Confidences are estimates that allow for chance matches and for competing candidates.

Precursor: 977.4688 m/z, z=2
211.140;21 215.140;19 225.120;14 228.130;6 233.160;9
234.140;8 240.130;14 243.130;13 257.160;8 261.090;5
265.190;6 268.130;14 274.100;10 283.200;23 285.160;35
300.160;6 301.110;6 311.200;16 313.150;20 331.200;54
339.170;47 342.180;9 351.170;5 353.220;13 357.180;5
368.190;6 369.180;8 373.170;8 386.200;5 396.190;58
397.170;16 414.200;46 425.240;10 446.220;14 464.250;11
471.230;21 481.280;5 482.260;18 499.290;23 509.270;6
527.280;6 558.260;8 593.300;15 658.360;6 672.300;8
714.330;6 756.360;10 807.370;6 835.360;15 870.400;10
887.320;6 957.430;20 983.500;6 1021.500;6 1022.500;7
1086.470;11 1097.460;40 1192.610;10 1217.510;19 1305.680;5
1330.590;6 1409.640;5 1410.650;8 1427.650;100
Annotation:
ion	m/z
y3+	331.200
y4+	446.220
y5+	593.300
y6+	756.360
y7+	870.400
y8+	957.430
y9+	1086.470
y10+	1217.510
y11+	1330.590
y12+	1427.650
y12++	714.330
b2+	243.130
b3+	357.180
b4+	414.200
b5+	527.280
y12-H2O+	1409.640
y12-NH3+	1410.650
b2-H2O+	225.120
b3-H2O+	339.170
b4-H2O+	396.190
b4-NH3+	397.170
b5-H2O+	509.270
a2+	215.140
a4+	386.200
a5+	499.290
int(ME)	261.090
int(PIME)	471.230
int(PIMES)	558.260
int(PIMESN)	672.300
Best candidate: ELNGLPIMESNYFDPSK (prob. 99%)
Modified residues: none | Formula: C87H132N20O29S | Theoretical neutral mass: 1952.9190 Da | Explained intensity: 59% | Bond coverage: 13 of 16 | Protein match: NADH dehydrogenase [ubiquinone] 1 beta subcomplex subunit 11, mitochondrial (Ndufb11, A6JZT7) | Location: 128-144 | Protein's organism: Rattus norvegicus | Observed mass: 1952.923 Da

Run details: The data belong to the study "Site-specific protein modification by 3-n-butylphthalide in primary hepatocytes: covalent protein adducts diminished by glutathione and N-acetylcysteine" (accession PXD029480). Species: Rattus norvegicus. Digestion protease: trypsin. Mass spectrometer: Q Exactive HF-X.